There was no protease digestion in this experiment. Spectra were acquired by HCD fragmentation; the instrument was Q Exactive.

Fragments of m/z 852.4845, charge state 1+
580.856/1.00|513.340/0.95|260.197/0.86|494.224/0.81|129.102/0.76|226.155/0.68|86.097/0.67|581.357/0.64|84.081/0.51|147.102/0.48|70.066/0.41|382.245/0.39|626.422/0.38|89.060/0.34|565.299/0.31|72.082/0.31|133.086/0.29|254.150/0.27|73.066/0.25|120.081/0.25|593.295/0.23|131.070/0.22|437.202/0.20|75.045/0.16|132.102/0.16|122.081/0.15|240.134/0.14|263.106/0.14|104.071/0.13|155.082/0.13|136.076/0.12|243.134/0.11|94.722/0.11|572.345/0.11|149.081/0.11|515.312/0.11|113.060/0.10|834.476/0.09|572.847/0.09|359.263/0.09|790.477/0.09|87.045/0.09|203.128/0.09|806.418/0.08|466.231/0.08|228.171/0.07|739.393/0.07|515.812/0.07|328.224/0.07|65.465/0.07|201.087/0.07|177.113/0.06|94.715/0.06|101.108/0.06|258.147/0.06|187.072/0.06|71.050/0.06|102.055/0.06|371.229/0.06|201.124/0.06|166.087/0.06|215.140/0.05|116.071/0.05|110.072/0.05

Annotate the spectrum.
70.066 imm P, 72.082 imm V, 84.081 imm K-NH3, 86.097 imm L/I, 101.108 imm K, 132.102 y1, 254.150 internal-PGV, 260.197 y2, 359.263 y3, 382.245 internal-PGVK, 437.202 b4, 466.231 a5, 494.224 b5, 513.340 y5, 565.299 a6, 593.295 b6, 626.422 y6, 834.476 p-H2O

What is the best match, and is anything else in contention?
[Gln->pyro-Glu]-QDLPGVKL
Estimated confidence: near certain

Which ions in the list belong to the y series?
y1, y2, y3, y5 and y6.